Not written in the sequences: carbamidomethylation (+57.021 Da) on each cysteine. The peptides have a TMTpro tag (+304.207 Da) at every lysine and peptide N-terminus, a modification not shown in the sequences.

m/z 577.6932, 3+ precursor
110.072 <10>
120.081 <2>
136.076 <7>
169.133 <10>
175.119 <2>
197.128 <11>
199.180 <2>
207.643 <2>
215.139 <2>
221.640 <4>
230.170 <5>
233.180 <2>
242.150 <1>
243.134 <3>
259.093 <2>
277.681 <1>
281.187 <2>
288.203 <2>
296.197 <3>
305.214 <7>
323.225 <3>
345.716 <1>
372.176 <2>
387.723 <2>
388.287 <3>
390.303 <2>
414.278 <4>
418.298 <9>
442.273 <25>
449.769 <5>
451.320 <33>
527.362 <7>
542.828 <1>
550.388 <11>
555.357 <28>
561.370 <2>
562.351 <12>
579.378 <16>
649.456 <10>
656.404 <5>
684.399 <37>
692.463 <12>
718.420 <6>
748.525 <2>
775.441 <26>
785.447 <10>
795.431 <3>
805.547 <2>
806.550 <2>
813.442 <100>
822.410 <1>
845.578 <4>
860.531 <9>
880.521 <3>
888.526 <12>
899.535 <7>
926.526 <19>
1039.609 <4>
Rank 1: HLEEILLQK
Confidence: 99%
Mods: only the fixed ones
Elemental formula: C67[13C]14H137N15[15N]4O21
Calculated mass: 1730.0588 Da
Error: -0.6 ppm
Cleavages seen: 8 of 8
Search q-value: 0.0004
Neutral mass: 1730.058 Da
Fragment assignments:
* 110.072 = imm. H
* 215.139 = LE-28 internal
* 221.640 = b1^2
* 242.150 = LQ internal
* 243.134 = LE internal
* 259.093 = EE internal
* 305.214 = whole tag
* 372.176 = LEE internal
* 414.278 = a1
* 442.273 = b1
* 451.320 = y1
* 527.362 = a2
* 555.357 = b2
* 561.370 = y2-18
* 562.351 = y2-17
* 579.378 = y2
* 656.404 = a3
* 684.399 = b3
* 692.463 = y3
* 785.447 = a4
* 795.431 = b4-18
* 805.547 = y4
* 813.442 = b4
* 926.526 = b5
* 1039.609 = b6

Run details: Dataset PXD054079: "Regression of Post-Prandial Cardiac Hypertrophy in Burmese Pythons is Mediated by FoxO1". The biological material was derived from Python bivittatus. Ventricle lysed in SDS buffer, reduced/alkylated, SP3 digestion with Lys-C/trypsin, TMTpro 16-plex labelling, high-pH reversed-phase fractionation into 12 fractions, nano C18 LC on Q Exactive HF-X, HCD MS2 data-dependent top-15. Sample conditions: material: heart ventricle tissue; mixed: pooled feeding timepoints (TMT multiplex). The digest was prepared with trypsin. For these measurements the instrument was Q Exactive HF-X. Fragment peaks have been charge-reduced to 1+ wherever their charge could be determined.